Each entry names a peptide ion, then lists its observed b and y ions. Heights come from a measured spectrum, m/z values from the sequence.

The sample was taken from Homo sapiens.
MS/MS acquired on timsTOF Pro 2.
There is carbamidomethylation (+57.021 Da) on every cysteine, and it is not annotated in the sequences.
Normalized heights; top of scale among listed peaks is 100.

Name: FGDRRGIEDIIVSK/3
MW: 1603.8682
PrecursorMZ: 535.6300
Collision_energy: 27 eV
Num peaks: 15
234.145 72 y2
320.124 53 b3
446.297 56 y4
466.241 59 b8²⁺
523.754 80 b9²⁺
559.381 24 y5
580.296 62 b10²⁺
636.838 59 b11²⁺
686.373 42 b12²⁺
729.407 54 y13²⁺
729.889 100 b13²⁺
802.432 27 b7
803.451 17 y7
1046.501 18 b9
1272.670 43 b11

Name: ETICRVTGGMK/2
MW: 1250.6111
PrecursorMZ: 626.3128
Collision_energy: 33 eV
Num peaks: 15
231.098 100 b2
335.175 81 y3
392.196 80 y4
493.244 66 y5
592.312 64 y6
660.313 60 b5
748.413 52 y7
759.382 56 b6
860.429 91 b7
908.444 81 y8
917.451 82 b8
974.472 81 b9
1021.528 86 y9
1105.513 52 b10
1122.576 19 y10

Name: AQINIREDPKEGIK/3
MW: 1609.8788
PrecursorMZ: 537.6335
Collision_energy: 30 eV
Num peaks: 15
260.197 18 y2
317.218 18 y3
336.208 37 y6²⁺
446.261 7 y4
458.243 11 y8²⁺
519.272 7 b9²⁺
536.293 10 y9²⁺
574.356 9 y5
649.857 44 y11²⁺
671.409 24 y6
696.415 8 b6
706.399 100 y12²⁺
770.428 3 y13²⁺
915.478 10 y8
940.485 15 b8

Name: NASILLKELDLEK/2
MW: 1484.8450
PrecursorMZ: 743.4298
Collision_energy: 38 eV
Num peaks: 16
276.155 40 y2
386.203 41 b4
389.239 33 y3
499.287 100 b5
504.266 44 y4
612.372 41 b6
746.393 37 y6
869.509 37 b8
874.488 41 y7
982.593 26 b9
987.572 41 y8
1097.620 26 b10
1100.656 37 y9
1210.704 26 b11
1213.740 31 y10
1300.772 28 y11

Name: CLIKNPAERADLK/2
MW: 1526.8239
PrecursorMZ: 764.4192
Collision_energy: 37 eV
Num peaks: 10
260.197 98 y2
274.122 100 b2
387.206 84 b3
629.344 83 b5
899.495 66 y8
926.476 25 b8
1013.537 98 y9
1141.632 61 y10
1254.716 52 y11
1268.642 42 b11